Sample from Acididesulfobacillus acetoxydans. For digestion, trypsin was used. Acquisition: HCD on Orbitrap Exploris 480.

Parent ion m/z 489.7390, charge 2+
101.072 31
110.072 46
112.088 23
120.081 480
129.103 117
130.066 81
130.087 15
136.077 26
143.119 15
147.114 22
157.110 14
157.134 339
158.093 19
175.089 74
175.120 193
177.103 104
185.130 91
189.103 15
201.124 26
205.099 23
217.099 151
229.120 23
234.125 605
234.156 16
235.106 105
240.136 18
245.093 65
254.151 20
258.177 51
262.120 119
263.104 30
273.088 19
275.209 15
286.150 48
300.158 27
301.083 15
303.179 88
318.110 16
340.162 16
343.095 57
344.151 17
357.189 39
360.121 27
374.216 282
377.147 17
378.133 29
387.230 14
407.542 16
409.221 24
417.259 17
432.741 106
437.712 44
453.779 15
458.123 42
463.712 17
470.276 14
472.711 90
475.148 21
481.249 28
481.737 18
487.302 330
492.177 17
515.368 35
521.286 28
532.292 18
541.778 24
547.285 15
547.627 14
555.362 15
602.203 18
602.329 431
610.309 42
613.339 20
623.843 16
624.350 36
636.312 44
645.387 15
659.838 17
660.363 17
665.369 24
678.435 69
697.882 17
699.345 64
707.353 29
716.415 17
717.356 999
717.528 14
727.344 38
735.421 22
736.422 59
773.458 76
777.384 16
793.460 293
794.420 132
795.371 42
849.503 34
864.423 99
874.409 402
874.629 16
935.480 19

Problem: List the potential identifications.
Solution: NFDDLAQR
How sure: 99%
Other contenders: none

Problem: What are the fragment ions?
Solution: imm(Q) at 101.072, imm(R-NH3) at 112.088, imm(F) at 120.081, y1-H2O at 157.110, y1-NH3 at 158.093, y1 at 175.120, internal DL-CO at 201.124, internal DL at 229.120, a2 at 234.125, b2-NH3 at 245.093, b2 at 262.120, internal FD at 263.104, y2-NH3 at 286.150, y2 at 303.179, y3-NH3 at 357.189, b3-NH3 at 360.121, y3 at 374.216, b3 at 377.147, internal FDD at 378.133, y4-NH3 at 470.276, b4-NH3 at 475.148, y4 at 487.302, b4 at 492.177, y5 at 602.329, y6-H2O at 699.345, y6 at 717.356, y7 at 864.423
Probable second peptide in the scan: AIDYLRVK, 2+, precursor 489.29. Ions: y1 at 147.114, b2 at 185.130, b3 at 300.158, y4 at 515.368, y5 at 678.435, y6 at 793.460